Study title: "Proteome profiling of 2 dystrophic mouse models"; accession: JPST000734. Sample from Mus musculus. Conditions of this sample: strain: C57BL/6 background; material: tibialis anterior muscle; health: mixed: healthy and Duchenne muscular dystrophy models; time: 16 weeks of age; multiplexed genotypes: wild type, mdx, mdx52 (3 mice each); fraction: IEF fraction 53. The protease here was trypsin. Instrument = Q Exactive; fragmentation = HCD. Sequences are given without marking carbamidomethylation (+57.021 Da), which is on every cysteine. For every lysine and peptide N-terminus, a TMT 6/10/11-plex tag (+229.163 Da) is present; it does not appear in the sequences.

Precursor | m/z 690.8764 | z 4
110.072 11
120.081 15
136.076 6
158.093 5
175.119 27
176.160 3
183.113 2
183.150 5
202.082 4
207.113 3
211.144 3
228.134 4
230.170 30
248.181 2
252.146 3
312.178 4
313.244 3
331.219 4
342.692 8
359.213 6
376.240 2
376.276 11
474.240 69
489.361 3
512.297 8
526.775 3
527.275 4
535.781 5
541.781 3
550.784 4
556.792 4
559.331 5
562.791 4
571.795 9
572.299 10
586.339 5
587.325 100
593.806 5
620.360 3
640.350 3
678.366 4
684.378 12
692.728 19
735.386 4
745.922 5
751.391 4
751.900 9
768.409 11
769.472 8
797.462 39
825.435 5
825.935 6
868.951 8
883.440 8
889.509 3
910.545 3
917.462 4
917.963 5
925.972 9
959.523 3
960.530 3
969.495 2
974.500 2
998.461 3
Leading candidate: EDLPIINSFFKDDQQSLHR
Est. probability: 0.99
Mods: only the fixed ones
Elemental formula: C118[13C]8H196N30[15N]2O37
Calculated mass: 2759.4648 Da
Precursor mass error: +4.2 ppm
Explained intensity: 76%
Backbone bonds with an ion: 17 of 18
From protein: Transport and Golgi organization protein 1 homolog (Mia3, Q8BI84)
Residues: 901-919
Protein's organism: Mus musculus
Measured neutral mass: 2759.476 Da
Assignments: y1 = 175.12, y2 = 312.18, y4 = 512.30, y5 = 640.35, y6 = 768.41, y7 = 883.44, y8 = 998.46, y9^2+ = 678.37, y10^2+ = 751.90, y11^2+ = 825.44, y12^2+ = 868.95, y13^2+ = 925.97, b1 = 359.21, b2 = 474.24, b3 = 587.33, b4 = 684.38, b5 = 797.46, b6 = 910.55, y1-NH3 = 158.09, y6-NH3 = 751.39, y13-NH3^2+ = 917.46, a1 = 331.22, a3 = 559.33, a5 = 769.47, int(LP-CO) = 183.15, int(NS) = 202.08, int(LP) = 211.14, int(IN) = 228.13, int(FKD) = 620.36, int(FKDD) = 735.39, imm. H = 110.07, imm. F = 120.08, tag ion = 230.17, y11^2+ isotope = 825.94, y13-NH3^2+ isotope = 917.96